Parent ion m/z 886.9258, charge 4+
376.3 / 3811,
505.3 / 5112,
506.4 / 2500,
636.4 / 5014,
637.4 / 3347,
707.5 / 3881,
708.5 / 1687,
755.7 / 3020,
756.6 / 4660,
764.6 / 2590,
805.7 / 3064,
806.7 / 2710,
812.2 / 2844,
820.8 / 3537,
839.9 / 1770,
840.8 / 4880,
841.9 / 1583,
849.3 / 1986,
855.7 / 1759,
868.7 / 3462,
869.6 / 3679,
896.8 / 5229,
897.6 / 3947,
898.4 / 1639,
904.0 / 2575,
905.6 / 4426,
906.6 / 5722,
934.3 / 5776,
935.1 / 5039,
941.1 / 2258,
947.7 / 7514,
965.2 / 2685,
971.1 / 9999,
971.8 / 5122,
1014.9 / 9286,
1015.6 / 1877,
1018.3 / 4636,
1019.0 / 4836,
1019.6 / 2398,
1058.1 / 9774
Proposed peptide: [TMT6plex]-NSMHVDM[Oxidation]ADEAYSIGPAPSQQSYLAMEK[TMT6plex]
Reliability: weak, 50%
Other possibilities: [TMT6plex]-NSM[Oxidation]HVDMADEAYSIGPAPSQQSYLAMEK[TMT6plex], weak, 40%
Too few site-determining ions to place the modification firmly.
From protein: Methylcrotonoyl-CoA carboxylase subunit alpha, mitochondrial (Mccc1, Q99MR8)
Location: 81-108
Measured neutral mass: 3543.674 Da
Interpreted peaks (first sequence): {"b15 2+": 934.3, "y2": 505.3, "y3": 636.4, "b17 2+": 1018.3, "b14 2+": 905.6, "y4 or y10 2+": 707.5, "y1": 376.3, "y14 2+": 868.7, "b12 2+": 805.7, "y13 2+ or b13-H2O 2+": 839.9}

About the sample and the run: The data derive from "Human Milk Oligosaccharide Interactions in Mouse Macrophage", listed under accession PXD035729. The sample was prepared from Mus musculus. Cleaved with trypsin. The spectra were recorded with CID fragmentation. Fragment masses are of low resolution, good to about 0.5 m/z.